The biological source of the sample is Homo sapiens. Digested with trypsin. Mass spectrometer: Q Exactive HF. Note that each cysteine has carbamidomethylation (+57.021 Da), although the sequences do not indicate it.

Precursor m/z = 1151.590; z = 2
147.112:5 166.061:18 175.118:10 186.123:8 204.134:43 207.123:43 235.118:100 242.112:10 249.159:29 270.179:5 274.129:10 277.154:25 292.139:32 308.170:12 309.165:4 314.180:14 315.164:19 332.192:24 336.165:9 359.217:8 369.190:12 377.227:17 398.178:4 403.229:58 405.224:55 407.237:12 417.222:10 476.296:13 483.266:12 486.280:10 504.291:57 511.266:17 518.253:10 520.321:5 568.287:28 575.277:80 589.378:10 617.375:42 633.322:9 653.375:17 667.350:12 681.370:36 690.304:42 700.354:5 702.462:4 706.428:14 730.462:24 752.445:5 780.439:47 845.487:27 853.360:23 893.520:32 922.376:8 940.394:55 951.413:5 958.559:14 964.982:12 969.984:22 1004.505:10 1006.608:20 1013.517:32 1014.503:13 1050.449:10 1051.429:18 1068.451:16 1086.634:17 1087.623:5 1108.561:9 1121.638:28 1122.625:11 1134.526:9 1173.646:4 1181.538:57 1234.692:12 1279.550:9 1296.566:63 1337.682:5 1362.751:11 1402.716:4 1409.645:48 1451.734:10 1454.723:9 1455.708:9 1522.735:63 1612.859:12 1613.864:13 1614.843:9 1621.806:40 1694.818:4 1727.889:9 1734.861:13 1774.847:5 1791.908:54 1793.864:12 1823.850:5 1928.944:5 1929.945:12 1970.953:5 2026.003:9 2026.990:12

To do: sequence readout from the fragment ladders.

Given a precursor m/z of 1151.590 and a charge of 2+, the neutral mass equals 2301.165 Da.

y ladder (C-terminus first), start = water + proton (19.018):
y1 147.112: +128.094 = K
y2 204.134: +57.022 = G
y3 332.192: +128.058 = Q
y4 403.229: +71.037 = A
y5 518.253: +115.024 = D
y6 575.277: +57.024 = G
y7 690.304: +115.027 = D
y8 853.360: +163.056 = Y
y9 940.394: +87.034 = S
y10 1068.451: +128.057 = Q
y11 1181.538: +113.087 = L/I
y12 1296.566: +115.028 = D
y13 1409.645: +113.079 = L/I
y14 1522.735: +113.090 = L/I
y15 1621.806: +99.071 = V
y17 1791.908: +170.102 = a gap that fits A + V, or G + L/I (order open)
y19 2026.003: +234.095 = a gap that fits A + Y, or F + S, or H + P (order open)
Intact peptide (MH+) less the final y ion: 276.17 = a gap (residues unknown)

The b-ion series, read from the N-terminus, with a start of 1.007 (one proton):
b2 277.154: +276.147 = a gap that fits L/I + Y (order open)
b4 511.266: +234.112 = a gap that fits A + Y, or F + S, or H + P (order open)
b5 568.287: +57.021 = G
b6 681.370: +113.083 = L/I
b7 780.439: +99.069 = V
b8 893.520: +113.081 = L/I
b9 1006.608: +113.088 = L/I
b10 1121.638: +115.030 = D
b 1612.859: +491.221 = a gap (residues unknown)
b 1727.889: +115.030 = D

Reading, N- to C-terminus: {276.147}{234.112}GLVLLDLQSYDGDAQGK (unresolved stretches are given as masses). Any L could be I.

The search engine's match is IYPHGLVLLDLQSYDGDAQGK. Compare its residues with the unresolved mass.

276.147: IY, 276.147 by calculation
234.112: PH, 234.112 by calculation
Whole peptide: calculated 2301.164 Da, measured 2301.165.

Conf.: almost certain
Explained peaks: 147.112 = y1; 186.123 = y2-H2O; 204.134 = y2; 207.123 = int. PH-CO; 235.118 = int. PH; 249.159 = a2; 270.179 = int. GLV; 277.154 = b2; 292.139 = int. PHG; 308.170 = int. HGL; 314.180 = y3-H2O; 315.164 = y3-NH3; 332.192 = y3; 398.178 = int. YPH; 403.229 = y4; 405.224 = int. PHGL; 407.237 = int. HGLV; 504.291 = int. PHGLV; 511.266 = b4; 518.253 = y5; 568.287 = b5; 575.277 = y6; 617.375 = int. PHGLVL; 653.375 = a6; 681.370 = b6; 690.304 = y7; 752.445 = a7; 780.439 = b7; 853.360 = y8; 893.520 = b8; 922.376 = y9-H2O; 940.394 = y9; 964.982 = y18^2; 1004.505 = y19-H2O^2; 1006.608 = b9; 1013.517 = y19^2; 1050.449 = y10-H2O; 1051.429 = y10-NH3; 1068.451 = y10; 1121.638 = b10; 1181.538 = y11; 1279.550 = y12-NH3; 1296.566 = y12; 1362.751 = b12; 1409.645 = y13; 1522.735 = y14; 1612.859 = b14; 1613.864 = b14 iso1; 1621.806 = y15; 1727.889 = b15; 1734.861 = y16; 1791.908 = y17; 1928.944 = y18; 1929.945 = y18 iso1; 1970.953 = b18; 2026.003 = y19; 2026.990 = y19 iso1